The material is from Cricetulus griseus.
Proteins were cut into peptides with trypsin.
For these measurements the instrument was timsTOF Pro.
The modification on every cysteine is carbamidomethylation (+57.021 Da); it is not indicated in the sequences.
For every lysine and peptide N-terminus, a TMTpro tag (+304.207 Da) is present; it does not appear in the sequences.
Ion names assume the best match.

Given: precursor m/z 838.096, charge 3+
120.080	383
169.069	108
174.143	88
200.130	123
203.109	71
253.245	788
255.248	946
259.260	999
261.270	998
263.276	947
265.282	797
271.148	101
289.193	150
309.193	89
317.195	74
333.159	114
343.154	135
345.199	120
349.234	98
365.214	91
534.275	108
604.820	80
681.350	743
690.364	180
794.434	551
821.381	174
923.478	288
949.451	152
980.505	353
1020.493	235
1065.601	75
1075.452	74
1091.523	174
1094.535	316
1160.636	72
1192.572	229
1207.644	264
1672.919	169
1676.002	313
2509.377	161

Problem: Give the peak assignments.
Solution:
* 690.364 = y6
* 821.381 = y7 +M
* 949.451 = y8 +Q
* 1020.493 = y9 +A
* 1091.523 = y10 +A
* 1192.572 = y11 +T
* 534.275 = b3 +GGD
* 681.350 = b4 +F
* 794.434 = b5 +L
* 923.478 = b6 +E
* 980.505 = b7 +G
* 1094.535 = b8 +N
* 1207.644 = b9 +I
* 120.080 = Imm-F

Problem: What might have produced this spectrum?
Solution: GGDFLEGNIITAAQMSQVNSR (firm, 99%)

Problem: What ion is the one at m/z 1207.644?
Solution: m/z 1207.644 is b9: the first 9 residues (GGDFLEGNI), charge 1+.

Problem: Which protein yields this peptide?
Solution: Acyl-coenzyme A oxidase (Acox1, A0A8C2MAW5), residues 571 to 591; the same sequence is also encoded elsewhere (other genes: 1).